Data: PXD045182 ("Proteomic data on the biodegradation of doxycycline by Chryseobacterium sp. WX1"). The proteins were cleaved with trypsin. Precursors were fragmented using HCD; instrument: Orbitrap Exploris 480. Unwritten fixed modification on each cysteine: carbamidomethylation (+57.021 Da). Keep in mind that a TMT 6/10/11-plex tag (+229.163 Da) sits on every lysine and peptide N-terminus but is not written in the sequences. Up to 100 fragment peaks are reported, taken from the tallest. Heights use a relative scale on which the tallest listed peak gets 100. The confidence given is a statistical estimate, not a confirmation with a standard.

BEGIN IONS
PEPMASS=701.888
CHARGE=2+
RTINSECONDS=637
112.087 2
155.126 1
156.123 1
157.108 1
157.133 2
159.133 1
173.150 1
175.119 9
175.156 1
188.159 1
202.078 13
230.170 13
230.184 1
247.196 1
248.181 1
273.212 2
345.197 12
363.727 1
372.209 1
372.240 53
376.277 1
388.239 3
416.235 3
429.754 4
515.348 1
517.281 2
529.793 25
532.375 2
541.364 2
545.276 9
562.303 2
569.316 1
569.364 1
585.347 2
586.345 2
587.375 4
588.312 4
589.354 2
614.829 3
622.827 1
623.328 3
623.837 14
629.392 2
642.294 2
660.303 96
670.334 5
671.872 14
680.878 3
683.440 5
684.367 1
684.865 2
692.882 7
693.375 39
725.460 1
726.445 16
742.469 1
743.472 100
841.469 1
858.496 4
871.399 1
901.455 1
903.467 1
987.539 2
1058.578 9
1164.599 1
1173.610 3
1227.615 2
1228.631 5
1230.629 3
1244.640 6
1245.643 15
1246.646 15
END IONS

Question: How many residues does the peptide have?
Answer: 8 amino acid residues.

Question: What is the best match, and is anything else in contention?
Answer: DAEDPNKR
How sure: firm, 98%
Other candidates: none in contention

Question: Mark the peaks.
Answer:
* 112.087 = immonium R-NH3
* 157.108 = y1-H2O
* 175.119 = y1
* 230.170 = cleaved tag
* 345.197 = b1
* 363.727 = y4-NH3++
* 372.240 = y4++
* 388.239 = a2
* 416.235 = b2
* 429.754 = y5++
* 515.348 = y2-NH3
* 517.281 = a3
* 529.793 = y7++
* 532.375 = y2
* 545.276 = b3
* 569.364 = internal-PNK
* 614.829 = b7++
* 629.392 = y3-NH3
* 642.294 = b4-H2O
* 660.303 = b4
* 692.882 = prec-H2O++
* 693.375 = prec-NH3++
* 725.460 = y4-H2O
* 726.445 = y4-NH3
* 743.472 = y4
* 841.469 = y5-NH3
* 858.496 = y5
* 871.399 = b6
* 987.539 = y6
* 1058.578 = y7

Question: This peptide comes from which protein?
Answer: DUF255 domain-containing protein (EU348_03420, A0A411DIR9, Chryseobacterium indologenes), residues 130 to 137 (other genes whose proteins hold it: 1).